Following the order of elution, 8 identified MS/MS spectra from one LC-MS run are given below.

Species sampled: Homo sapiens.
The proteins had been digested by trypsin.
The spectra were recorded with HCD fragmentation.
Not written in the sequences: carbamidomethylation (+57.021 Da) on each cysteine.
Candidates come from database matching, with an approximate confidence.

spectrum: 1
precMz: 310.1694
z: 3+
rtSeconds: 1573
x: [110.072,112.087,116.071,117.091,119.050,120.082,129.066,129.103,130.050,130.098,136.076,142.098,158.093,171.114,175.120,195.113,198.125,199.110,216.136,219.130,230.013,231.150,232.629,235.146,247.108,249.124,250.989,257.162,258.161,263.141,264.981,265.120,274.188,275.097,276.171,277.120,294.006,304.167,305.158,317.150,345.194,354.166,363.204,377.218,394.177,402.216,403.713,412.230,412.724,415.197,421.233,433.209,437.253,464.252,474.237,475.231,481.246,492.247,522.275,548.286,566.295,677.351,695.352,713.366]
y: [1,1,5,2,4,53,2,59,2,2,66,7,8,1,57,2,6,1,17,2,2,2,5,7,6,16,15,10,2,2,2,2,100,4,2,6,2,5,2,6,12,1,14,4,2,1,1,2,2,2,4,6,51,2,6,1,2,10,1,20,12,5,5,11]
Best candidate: SKFEYVR
How sure: confident
Calculated mass: 927.4814 Da; Precursor error: +5.3 ppm
Fragment matches:
ion	m/z
y2	274.188
imm. Y	136.076
y1	175.120
imm. F	120.082
y3	437.253
y4-H2O	548.286
b2	216.136
FE-CO internal	249.124
b3	363.204
y4	566.295
b3-H2O	345.194
y5	713.366
b4	492.247
y2-NH3	257.162
y1-NH3	158.093
YV-CO internal	235.146
b4-H2O	474.237
FE internal	277.120
b2-H2O	198.125
prec-H2O 3+	304.167
y5-H2O	695.352
y6 2+	421.233
YV internal	263.141
y3 2+	219.130
y6-NH3 2+	412.724
KF internal	276.171
y6-H2O 2+	412.230
a4	464.252
imm. R-NH3	112.087
b2-NH3	199.110

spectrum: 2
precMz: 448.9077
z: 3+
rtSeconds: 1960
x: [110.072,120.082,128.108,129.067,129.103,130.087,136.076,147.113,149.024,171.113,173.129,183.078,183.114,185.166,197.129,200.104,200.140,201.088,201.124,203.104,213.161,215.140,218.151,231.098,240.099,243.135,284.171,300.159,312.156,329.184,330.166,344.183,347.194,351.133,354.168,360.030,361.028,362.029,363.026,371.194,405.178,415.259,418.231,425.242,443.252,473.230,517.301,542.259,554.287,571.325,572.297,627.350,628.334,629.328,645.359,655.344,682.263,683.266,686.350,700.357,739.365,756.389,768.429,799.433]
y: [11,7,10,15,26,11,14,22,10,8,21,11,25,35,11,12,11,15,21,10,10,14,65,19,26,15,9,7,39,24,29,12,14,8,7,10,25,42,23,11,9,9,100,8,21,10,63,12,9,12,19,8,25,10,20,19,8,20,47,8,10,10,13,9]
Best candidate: VTELEQQVAQ(deam)AK
How sure: confident
Calculated mass: 1343.6933 Da; Precursor error: +5.9 ppm
Fragment matches:
ion	m/z
y4	418.231
y2	218.151
y5	517.301
b3-H2O	312.156
b3	330.166
y1-H2O	129.103
y6-NH3	628.334
b2-H2O	183.114
y3-H2O	329.184
y1	147.113
b2	201.124
b4	443.252
a2	173.129
y6	645.359
b5	572.297
TE internal	231.098
AQ(deam) internal	201.088
EL internal	243.135
y3	347.194
EL-CO internal	215.140
TEL internal	344.183
LEQ internal	371.194
y1-NH3	130.087
y2-H2O	200.140
TE-CO internal	203.104
y7-NH3	756.389
a4	415.259
b5-H2O	554.287
b4-H2O	425.242
VA internal	171.113
b6	700.357
VAQ(deam) internal	300.159

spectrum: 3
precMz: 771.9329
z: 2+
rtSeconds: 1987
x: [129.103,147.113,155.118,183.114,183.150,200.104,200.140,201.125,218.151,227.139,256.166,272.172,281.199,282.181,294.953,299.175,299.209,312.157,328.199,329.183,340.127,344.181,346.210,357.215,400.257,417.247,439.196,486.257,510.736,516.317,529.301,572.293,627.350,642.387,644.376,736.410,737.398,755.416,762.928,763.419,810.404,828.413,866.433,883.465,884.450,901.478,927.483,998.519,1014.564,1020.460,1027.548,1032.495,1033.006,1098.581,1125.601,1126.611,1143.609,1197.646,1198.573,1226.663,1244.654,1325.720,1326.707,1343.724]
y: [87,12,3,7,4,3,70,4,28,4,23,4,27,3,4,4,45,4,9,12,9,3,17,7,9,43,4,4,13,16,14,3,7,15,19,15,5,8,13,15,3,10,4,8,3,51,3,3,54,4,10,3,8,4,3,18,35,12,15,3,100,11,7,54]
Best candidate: AKVTELEQQVAQAK
How sure: confident
Calculated mass: 1541.8413 Da; Precursor error: +6.4 ppm
Fragment matches:
ion	m/z
y11	1244.654
y1-H2O	129.103
b2	200.140
y9	1014.564
y12	1343.724
y8	901.478
b3	299.209
y4	417.247
y10	1143.609
y2	218.151
b3-H2O	281.199
y6	644.376
b10	1126.611
y3	346.210
y5	516.317
b6	642.387
prec-NH3 2+	763.419
y13 2+	736.410
b5	529.301
prec-H2O 2+	762.928
y1	147.113
b11	1197.646
y3-NH3	329.183
b12	1325.720
b9	1027.548
y3-H2O	328.199
b4	400.257
y7-NH3	755.416
y8-H2O	883.465
y6-NH3	627.350
y12-NH3	1326.707
b2-NH3	183.114
y2-NH3	201.125
QVA internal	299.175
y8-NH3	884.450
b3-NH3	282.181
y10-H2O	1125.601
AQ internal	200.104
TEL internal	344.181

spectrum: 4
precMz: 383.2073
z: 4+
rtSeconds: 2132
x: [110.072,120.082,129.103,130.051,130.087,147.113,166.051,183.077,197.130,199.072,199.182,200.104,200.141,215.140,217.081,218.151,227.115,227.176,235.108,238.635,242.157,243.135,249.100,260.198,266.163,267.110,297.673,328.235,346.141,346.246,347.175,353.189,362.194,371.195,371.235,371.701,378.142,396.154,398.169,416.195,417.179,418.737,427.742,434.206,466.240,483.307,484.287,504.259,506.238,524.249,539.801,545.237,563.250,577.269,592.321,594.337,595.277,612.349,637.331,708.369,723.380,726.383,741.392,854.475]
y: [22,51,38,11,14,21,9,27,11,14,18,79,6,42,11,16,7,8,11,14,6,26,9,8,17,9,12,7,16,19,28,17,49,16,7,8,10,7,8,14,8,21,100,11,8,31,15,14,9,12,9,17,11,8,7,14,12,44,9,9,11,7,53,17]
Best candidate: AQFSQ(deam)ILEEHKAK
How sure: confident
Calculated mass: 1528.7886 Da; Precursor error: +7.5 ppm
Fragment matches:
ion	m/z
y7 2+	427.742
b2	200.104
y6	741.392
imm. F	120.082
y6-H2O 2+	362.194
y5	612.349
Q(deam)I-CO internal	215.140
y1-H2O	129.103
y4	483.307
b3	347.175
b2-NH3	183.077
Q(deam)I internal	243.135
imm. H	110.072
y7-H2O 2+	418.737
y1	147.113
y3	346.246
IL-CO internal	199.182
HK internal	266.163
b5-H2O	545.237
y7	854.475
y2	218.151
y8 2+	484.287
b4-H2O	416.195
y1-NH3	130.087
y5-H2O	594.337
SQ(deam)-H2O internal	199.072
EEHK internal	524.249
y5-H2O 2+	297.673
FS internal	235.108
b4	434.206
b5	563.250
y6-H2O	723.380
SQ(deam) internal	217.081
EEH-H2O internal	378.142
EH internal	267.110
EH-H2O internal	249.100
y9-H2O 2+	539.801
b4-NH3	417.179
EHKA internal	466.240
IL internal	227.176
y3-H2O	328.235
y10 2+	592.321
EEH internal	396.154
y4 2+	242.157
y2-H2O	200.141

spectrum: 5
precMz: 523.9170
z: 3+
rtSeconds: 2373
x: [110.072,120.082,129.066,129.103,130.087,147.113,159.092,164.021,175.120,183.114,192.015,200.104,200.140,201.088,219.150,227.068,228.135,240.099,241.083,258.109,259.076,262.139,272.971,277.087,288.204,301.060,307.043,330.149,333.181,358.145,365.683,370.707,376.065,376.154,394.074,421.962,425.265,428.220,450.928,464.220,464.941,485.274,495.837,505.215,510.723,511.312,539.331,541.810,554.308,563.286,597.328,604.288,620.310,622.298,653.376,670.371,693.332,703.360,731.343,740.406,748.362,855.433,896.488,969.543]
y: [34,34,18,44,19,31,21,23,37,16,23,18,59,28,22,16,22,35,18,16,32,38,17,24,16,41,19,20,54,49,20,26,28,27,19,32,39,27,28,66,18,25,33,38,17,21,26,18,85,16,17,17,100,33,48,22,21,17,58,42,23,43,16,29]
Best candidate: EM(ox)VFVAEQGVMADK
How sure: confident
Calculated mass: 1568.7215 Da; Precursor error: +4.9 ppm
Fragment matches:
ion	m/z
y6	620.310
y4	464.220
y7-NH3	731.343
y3	333.181
b3-H2O	358.145
y1-H2O	129.103
b4-H2O	505.215
y2	262.139
imm. F	120.082
b5	622.298
b2-H2O	259.076
y1	147.113
b3	376.154
b2	277.087
y7	748.362
b6	693.332
y7-H2O 2+	365.683
y1-NH3	130.087
b5-H2O	604.288
y5	563.286

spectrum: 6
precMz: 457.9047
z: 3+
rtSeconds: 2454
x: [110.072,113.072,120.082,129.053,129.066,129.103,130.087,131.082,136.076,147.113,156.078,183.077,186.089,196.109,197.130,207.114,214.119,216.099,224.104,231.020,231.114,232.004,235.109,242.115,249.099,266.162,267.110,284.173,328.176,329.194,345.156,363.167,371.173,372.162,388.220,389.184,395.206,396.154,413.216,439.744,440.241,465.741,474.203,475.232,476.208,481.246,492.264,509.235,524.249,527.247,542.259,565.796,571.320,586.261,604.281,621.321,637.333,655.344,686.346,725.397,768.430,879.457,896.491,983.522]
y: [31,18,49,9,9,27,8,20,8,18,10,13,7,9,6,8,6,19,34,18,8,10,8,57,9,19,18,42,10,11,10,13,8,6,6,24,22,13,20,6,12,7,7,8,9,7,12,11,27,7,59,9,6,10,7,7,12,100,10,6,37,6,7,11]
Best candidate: (ac)-AQFSQILEEHK
How sure: confident
Calculated mass: 1370.6830 Da; Precursor error: +6.7 ppm
Fragment matches:
ion	m/z
y5	655.344
y4	542.259
b2	242.115
imm. F	120.082
y2	284.173
y6	768.430
b2-H2O	224.104
imm. H	110.072
y1-H2O	129.103
y4-H2O	524.249
b3	389.184
y3-H2O	395.206
y3	413.216
y2-H2O	266.162
SQ internal	216.099
EH internal	267.110
y1	147.113
QFS internal	363.167
EEH internal	396.154
y8 2+	492.264
y5-H2O	637.333
y8	983.522
LEEH internal	509.235
y5 2+	328.176
QFS-H2O internal	345.156
b5-H2O	586.261
y9 2+	565.796
EH-H2O internal	249.099
y1-NH3	130.087
FS internal	235.109
b3-H2O	371.173
y3 2+	207.114
b5	604.281
y10-NH3 2+	621.321
y7	896.491
y7-H2O 2+	439.744
a2	214.119
y7-NH3	879.457

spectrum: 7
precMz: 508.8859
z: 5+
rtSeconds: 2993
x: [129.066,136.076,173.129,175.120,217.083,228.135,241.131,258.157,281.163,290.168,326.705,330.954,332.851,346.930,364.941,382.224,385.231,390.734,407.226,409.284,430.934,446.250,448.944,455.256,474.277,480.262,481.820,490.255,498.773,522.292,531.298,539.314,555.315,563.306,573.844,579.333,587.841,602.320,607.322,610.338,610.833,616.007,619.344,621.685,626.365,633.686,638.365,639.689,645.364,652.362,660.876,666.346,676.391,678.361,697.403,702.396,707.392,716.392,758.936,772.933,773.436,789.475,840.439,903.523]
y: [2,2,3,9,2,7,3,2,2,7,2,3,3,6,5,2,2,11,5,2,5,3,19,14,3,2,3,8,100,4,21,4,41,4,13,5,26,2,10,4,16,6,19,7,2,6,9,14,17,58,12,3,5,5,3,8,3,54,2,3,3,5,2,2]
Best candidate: TRYSVALRNLEQISEQIHARR
How sure: confident
Calculated mass: 2539.3732 Da; Precursor error: +7.8 ppm
Fragment matches:
ion	m/z
y8 2+	498.773
b11 2+	652.362
b12 2+	716.392
y9 2+	555.315
b10 2+	587.841
b9 2+	531.298
y10 2+	619.344
y16 3+	645.364
y10-NH3 2+	610.833
y7 2+	455.256
y6 2+	390.734
b5	607.322
y1	175.120
y8-NH3 2+	490.255
y15 3+	621.685
NL internal	228.135
b6	678.361
b10-NH3 2+	579.333
y10-H2O 2+	610.338
y4-NH3	522.292
y4	539.314
y18 3+	707.392
b8 2+	474.277
y7-H2O 2+	446.250
b7-H2O	773.436
y8 3+	332.851
b13 2+	772.933
b2-NH3	241.131
y3-NH3	385.231
y6-NH3 2+	382.224
SE internal	217.083
b2	258.157
y5 2+	326.705
imm. Y	136.076

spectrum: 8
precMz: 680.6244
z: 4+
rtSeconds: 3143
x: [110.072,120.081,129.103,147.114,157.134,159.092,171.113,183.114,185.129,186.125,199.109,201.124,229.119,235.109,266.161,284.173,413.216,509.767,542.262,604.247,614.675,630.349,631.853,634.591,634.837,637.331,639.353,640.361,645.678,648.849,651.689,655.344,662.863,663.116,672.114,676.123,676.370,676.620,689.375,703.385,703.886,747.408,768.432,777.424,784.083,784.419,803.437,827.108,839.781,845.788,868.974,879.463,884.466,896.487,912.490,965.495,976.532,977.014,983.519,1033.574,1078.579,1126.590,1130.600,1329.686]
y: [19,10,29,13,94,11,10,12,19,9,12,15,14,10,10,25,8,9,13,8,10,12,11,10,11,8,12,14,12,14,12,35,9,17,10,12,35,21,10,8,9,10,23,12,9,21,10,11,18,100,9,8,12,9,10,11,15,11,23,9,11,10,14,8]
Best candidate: AIGKSRPYFELKAQFSQILEEHK
How sure: confident
Calculated mass: 2718.4493 Da; Precursor error: +7.0 ppm
Fragment matches:
ion	m/z
y21 3+	845.788
a2	157.134
prec-NH3 4+	676.370
y5	655.344
y1-H2O	129.103
y2	284.173
y8	983.519
y6	768.432
prec-NH3 4+ isotope	676.620
y19 3+ isotope	784.419
imm. H	110.072
b2	185.129
y22 4+ isotope	663.116
b17 2+	976.532
y9	1130.600
y4	542.262
y1	147.114
y13-NH3 2+	777.424
prec-H2O 4+	676.123
b11 2+	631.853
y21 4+ isotope	634.837
FS internal	235.109
b16 2+	912.490
IG internal	171.113
y2-H2O	266.161
y21 4+	634.591
imm. F	120.081
y19 3+	784.083
GK internal	186.125
b15 2+	868.974
y7	896.487
y22 4+	662.863
y7-NH3	879.463
y3	413.216
y11	1329.686
y5-H2O	637.331